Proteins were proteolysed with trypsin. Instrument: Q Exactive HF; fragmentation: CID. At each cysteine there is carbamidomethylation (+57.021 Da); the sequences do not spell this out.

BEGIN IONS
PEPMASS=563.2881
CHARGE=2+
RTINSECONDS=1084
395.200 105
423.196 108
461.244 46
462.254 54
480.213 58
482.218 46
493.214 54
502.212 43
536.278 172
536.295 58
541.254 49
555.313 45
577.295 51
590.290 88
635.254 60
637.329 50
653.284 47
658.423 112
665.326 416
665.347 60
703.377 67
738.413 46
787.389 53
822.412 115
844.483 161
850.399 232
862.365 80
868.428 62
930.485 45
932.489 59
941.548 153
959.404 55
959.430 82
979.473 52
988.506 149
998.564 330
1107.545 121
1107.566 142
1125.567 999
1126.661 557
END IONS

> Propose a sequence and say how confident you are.
#1 HGEVLEWQK: firm, 99%

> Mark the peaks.
a4+ 395.200
b4+ 423.196
y3+ 461.244
b5+ 536.278
y4+ 590.290
a6+ 637.329
b6+ 665.326
y5+ 703.377
b8+ 979.473
y8+ 988.506
precursor+ 1125.567

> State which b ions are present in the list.
b4, b5, b6 and b8.

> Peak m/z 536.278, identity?
At m/z 536.278: b5+, corresponding to the first 5 residues (HGEVL), charge 1+.